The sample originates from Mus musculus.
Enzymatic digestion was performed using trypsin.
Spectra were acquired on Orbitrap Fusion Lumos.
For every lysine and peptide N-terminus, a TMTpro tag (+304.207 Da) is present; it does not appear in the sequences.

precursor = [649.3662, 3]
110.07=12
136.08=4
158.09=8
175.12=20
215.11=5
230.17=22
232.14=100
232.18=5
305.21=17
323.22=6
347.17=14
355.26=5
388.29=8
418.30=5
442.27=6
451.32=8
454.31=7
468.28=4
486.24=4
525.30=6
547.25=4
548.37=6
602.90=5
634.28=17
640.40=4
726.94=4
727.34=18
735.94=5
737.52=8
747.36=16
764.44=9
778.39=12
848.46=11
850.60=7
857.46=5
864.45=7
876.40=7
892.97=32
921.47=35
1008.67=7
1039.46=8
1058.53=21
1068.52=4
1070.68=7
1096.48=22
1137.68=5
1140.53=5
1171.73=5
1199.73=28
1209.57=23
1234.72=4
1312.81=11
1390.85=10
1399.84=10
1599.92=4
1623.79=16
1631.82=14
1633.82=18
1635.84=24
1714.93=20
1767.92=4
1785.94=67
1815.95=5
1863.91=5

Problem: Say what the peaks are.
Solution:
| m/z | ion |
|---|---|
| 175.12 | y1 +R |
| 232.14 | y2 +G |
| 347.17 | y3 +D |
| 547.25 | y5 +AE |
| 634.28 | y6 +S |
| 747.36 | y7 +I |
| 876.40 | y8 +E |
| 1039.46 | y9 +Y |
| 1096.48 | y10 +G |
| 1209.57 | y11 +L |
| 737.52 | b1 +K |
| 850.60 | b2 +L |
| 454.31 | b3^2+ +G |
| 1070.68 | b4 +Y |
| 1199.73 | b5 +E |
| 1312.81 | b6 +I |
| 1399.84 | b7 +S |
| 735.94 | b8^2+ +A |
| 1599.92 | b9 +E |
| 1714.93 | b10 +D |
| 158.09 | y1-NH3 |
| 215.11 | y2-NH3 |
| 726.94 | b8-H2O^2+ |
| 1171.73 | a5 |
| 136.08 | immonium Y |
| 305.21 | cleaved tag |

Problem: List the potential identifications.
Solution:
1) KLGYEISAEDGR - 99%